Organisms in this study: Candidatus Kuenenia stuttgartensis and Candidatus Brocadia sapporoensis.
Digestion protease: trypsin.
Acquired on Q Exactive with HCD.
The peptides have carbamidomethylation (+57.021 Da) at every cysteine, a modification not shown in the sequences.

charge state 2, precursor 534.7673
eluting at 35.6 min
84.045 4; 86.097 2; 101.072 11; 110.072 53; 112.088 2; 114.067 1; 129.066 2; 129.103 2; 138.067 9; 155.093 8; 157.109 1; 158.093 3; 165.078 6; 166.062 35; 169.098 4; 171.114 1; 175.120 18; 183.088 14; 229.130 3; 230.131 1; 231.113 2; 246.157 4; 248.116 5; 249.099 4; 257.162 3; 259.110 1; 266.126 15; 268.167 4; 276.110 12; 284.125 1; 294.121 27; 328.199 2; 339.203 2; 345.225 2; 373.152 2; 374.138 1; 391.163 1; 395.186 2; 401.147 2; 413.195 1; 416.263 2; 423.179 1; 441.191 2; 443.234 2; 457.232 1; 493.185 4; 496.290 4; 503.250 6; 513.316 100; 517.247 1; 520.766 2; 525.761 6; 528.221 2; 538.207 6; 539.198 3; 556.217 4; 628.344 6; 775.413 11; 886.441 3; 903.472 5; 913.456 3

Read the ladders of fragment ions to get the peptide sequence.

Charge 2+ and m/z 534.7673 put the neutral mass of the precursor at 1067.520 Da.

For the y series, read from the C-terminus and start from water plus a proton (19.018):
y1 175.120: +156.102 = R
y2 246.157: +71.037 = A
y3 345.225: +99.068 = V
y4 416.263: +71.038 = A
y5 513.316: +97.053 = P
y6 628.344: +115.028 = D
y7 775.413: +147.069 = F
y8 903.472: +128.059 = Q
Gap from the last y ion to MH+: 165.06 = H with the terminal +27.99

b-ion series, N-terminus onward, starting at 1.007 (a proton):
b1 166.062: +165.055 = H with the terminal +27.99
b2 294.121: +128.059 = Q
b3 441.191: +147.070 = F
b4 556.217: +115.026 = D

The sequence assigned to this spectrum is [Formyl]-HQFDPAVAR, and its computed mass is 1067.515 Da.

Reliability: 90%
Fragment ions:
mz,ion
84.045,immonium Q-NH3
101.072,immonium Q
110.072,immonium H
112.088,immonium R-NH3
138.067,a1
157.109,y1-H2O
158.093,y1-NH3
166.062,b1
169.098,int(PA)
171.114,int(AV)
175.120,y1
229.130,y2-NH3
246.157,y2
257.162,y5^2
266.126,a2
268.167,int(PAV)
276.110,b2-H2O
284.125,int(DPA)
294.121,b2
328.199,y3-NH3
339.203,int(PAVA)
345.225,y3
391.163,int(QFD)
413.195,a3
416.263,y4
423.179,b3-H2O
441.191,b3
443.234,y8-H2O^2
496.290,y5-NH3
513.316,y5
525.761,p-H2O^2
528.221,a4
538.207,b4-H2O
556.217,b4
628.344,y6
775.413,y7
886.441,y8-NH3
903.472,y8